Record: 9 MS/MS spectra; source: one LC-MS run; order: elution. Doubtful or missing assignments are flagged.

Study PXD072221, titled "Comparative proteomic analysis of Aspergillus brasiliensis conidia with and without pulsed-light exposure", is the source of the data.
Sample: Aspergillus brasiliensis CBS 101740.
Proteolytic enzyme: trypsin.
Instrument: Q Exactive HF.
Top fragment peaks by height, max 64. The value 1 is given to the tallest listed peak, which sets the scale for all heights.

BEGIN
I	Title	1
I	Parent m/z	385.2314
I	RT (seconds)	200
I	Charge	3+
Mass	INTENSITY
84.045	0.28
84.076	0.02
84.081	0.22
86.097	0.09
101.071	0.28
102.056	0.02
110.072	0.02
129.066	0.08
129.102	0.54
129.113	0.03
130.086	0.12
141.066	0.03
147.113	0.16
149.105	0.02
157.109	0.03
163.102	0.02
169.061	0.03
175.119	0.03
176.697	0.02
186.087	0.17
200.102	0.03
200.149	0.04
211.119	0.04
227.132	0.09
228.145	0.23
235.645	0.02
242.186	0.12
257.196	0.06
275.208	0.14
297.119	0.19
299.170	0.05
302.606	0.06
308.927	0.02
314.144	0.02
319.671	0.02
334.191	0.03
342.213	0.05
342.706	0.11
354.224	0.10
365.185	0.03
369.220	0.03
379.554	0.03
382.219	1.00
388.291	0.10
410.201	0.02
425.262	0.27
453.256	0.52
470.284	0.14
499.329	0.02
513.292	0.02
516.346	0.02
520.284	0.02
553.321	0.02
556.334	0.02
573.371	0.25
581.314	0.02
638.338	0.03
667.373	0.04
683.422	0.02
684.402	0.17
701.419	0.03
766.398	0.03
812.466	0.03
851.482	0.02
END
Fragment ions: 147.113: y1 +K, 275.208: y2 +K, 388.291: y3 +L, 516.346: y4 +Q, 573.371: y5 +G, 228.145: b2 +RA, 163.102: b3^2+ +P, 382.219: b4 +G, 453.256: b5 +A, 227.132: b5^2+, 581.314: b6 +Q, 638.338: b7 +G, 319.671: b7^2+, 766.398: b8 +Q, 129.102: y1-18, 130.086: y1-17, 257.196: y2-18, 499.329: y4-17, 684.402: y6-17, 342.706: y6-17^2+, 812.466: y8-17, 211.119: b2-17, 129.113: a1, 200.149: a2, 354.224: a4, 425.262: a5, 553.321: a6, 379.554: p-17^3+, 129.066: int. GA, 186.087: int. QG, 200.102: int. AQ, 242.186: int. LK, 299.170: int. GQL, 314.144: int. QGQ, 84.045: imm. Q-17, 84.081: imm. K-17, 86.097: imm. L/I, 101.071: imm. Q
Top candidate: RAPGAQGQLKK (confidence 99%)
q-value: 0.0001

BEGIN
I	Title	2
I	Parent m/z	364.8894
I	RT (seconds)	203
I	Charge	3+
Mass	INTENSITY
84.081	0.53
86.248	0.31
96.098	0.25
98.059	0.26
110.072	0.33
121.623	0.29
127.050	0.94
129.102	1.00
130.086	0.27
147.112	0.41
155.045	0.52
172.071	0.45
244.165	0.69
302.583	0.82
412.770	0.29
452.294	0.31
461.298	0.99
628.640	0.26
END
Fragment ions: 147.112: y1 +K, 244.165: y2 +P, 412.770: y7^2+, 461.298: y8^2+ +P, 172.071: b2 +GN, 129.102: y1-18, 130.086: y1-17, 155.045: b2-17, 84.081: imm. K-17
Top candidate: GNPPNKLKPK (confidence 90%)
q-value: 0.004

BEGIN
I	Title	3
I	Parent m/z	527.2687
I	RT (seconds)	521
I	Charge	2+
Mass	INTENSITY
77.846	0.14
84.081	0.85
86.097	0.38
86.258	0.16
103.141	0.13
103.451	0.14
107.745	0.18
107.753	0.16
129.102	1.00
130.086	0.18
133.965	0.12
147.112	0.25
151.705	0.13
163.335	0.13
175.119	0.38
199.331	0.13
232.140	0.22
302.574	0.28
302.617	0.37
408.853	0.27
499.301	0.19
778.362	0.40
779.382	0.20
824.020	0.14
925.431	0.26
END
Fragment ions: 175.119: y1 +R, 232.140: y2 +G, 778.362: y8, 925.431: y9 +F, 84.081: imm. K-17
Top candidate: KFSTSGVDGR (confidence 90%)
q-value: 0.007

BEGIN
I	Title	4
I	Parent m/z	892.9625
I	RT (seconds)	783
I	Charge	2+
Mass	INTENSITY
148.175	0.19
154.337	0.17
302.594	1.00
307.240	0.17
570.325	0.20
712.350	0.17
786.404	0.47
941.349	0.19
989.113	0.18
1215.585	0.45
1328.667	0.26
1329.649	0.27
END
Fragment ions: 1215.585: y11, 1328.667: y12 +I, 570.325: b5, 786.404: b7 +SE
Top candidate: AQEKISENVPEEAKGR (confidence 60%)

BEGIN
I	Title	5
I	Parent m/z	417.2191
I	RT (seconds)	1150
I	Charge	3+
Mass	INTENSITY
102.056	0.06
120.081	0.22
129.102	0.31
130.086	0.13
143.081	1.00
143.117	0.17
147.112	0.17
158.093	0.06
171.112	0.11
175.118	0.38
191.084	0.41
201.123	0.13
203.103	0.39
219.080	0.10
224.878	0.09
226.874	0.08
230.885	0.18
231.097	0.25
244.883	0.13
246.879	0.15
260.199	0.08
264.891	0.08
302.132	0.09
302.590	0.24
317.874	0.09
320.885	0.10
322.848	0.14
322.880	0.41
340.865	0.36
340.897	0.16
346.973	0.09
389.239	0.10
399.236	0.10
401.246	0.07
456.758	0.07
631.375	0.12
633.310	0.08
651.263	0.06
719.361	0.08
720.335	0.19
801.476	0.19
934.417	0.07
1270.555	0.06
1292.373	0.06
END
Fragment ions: 147.112: y1 +K, 389.239: y3 +IE, 631.375: y5 +NK, 801.476: y7 +AV, 401.246: y7^2+, 219.080: b2 +SM, 129.102: y1-18, 130.086: y1-17, 456.758: y8-18^2+, 191.084: a2, 102.056: imm. E
Top candidate: SMTEAVNKIEK (confidence 98%)
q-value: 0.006

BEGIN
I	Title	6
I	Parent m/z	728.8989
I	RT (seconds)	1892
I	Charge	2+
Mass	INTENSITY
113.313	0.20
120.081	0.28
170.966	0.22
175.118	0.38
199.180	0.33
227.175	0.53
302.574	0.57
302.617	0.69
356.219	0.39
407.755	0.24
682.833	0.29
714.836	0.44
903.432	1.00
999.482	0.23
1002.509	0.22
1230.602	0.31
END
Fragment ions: 175.118: y1 +R, 903.432: y7, 1002.509: y8 +V, 1230.602: y10 +EV, 227.175: b2 +LL, 356.219: b3 +E, 199.180: a2
Top candidate: LLEVVPEHIHDR (confidence 90%)
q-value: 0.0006

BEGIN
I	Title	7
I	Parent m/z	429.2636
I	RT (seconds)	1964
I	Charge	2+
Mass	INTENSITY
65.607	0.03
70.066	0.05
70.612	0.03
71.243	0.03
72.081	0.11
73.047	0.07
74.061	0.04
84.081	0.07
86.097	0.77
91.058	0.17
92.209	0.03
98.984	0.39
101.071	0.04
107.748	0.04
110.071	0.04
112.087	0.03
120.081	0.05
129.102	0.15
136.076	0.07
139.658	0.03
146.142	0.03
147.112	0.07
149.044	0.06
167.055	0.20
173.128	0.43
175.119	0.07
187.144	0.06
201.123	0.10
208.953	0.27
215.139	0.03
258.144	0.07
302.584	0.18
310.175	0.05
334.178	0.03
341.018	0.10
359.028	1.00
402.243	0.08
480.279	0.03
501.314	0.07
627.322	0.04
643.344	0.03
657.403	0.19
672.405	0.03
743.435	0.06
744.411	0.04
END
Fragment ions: 175.119: y1 +R, 402.243: y4 +GLG, 501.314: y5 +V, 657.403: y7 +GV, 201.123: b2 +TV, 258.144: b3 +G, 74.061: a1, 173.128: a2, 72.081: imm. V, 86.097: imm. L/I, 112.087: imm. R-17
Top candidate: TVGVVGLGR (confidence 98%)
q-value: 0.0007

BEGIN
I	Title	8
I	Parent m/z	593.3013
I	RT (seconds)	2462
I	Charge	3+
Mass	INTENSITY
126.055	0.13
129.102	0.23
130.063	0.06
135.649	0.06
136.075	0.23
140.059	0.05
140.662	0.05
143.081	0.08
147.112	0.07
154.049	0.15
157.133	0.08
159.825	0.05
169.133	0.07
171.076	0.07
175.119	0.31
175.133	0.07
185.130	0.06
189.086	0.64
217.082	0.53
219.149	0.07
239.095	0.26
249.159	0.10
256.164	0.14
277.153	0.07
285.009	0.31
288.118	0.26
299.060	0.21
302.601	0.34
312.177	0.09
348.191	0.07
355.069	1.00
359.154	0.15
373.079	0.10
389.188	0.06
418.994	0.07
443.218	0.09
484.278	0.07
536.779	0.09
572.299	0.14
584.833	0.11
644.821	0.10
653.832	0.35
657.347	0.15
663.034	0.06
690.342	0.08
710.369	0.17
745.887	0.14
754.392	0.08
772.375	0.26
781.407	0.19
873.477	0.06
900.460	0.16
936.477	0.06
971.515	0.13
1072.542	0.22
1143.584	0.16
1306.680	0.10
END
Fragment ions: 175.119: y1 +R, 312.177: y2 +H, 443.218: y3 +M, 657.347: y5 +TL, 772.375: y6 +D, 900.460: y7 +K, 971.515: y8 +A, 1072.542: y9 +T, 536.779: y9^2+, 1143.584: y10 +A, 572.299: y10^2+, 653.832: y11^2+ +Y, 710.369: y12^2+ +I, 745.887: y13^2+ +A, 781.407: y14^2+ +A, 217.082: b2 +SE, 288.118: b3 +A, 359.154: b4 +A, 644.821: y11-18^2+, 189.086: a2, 143.081: int. AA, 157.133: int. AI-28, 185.130: int. AI, 249.159: int. IY-28, 256.164: int. AAI, 277.153: int. IY, 348.191: int. AIY, 136.075: imm. Y
Top candidate: SEAAIYATAKDTLMHR (confidence 99%)
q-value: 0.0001

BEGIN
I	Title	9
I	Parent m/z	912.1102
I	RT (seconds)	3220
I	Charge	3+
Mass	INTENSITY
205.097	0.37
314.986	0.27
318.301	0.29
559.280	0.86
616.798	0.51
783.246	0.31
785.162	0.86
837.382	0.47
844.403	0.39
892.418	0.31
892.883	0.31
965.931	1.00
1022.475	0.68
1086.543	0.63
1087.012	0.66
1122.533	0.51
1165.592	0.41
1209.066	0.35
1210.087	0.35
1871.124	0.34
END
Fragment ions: 559.280: y9^2+, 616.798: y10^2+ +D, 837.382: y15^2+, 965.931: y17^2+ +EQ, 1022.475: y18^2+ +L, 1086.543: y19^2+ +K, 1209.066: y22^2+ +SSA, 205.097: b2 +FG, 892.418: y16-18^2+, 892.883: y16-17^2+, 844.403: b17-17^2+
Top candidate: FGLSSAKLEQPSAADDSVGMWERPR (confidence 90%)
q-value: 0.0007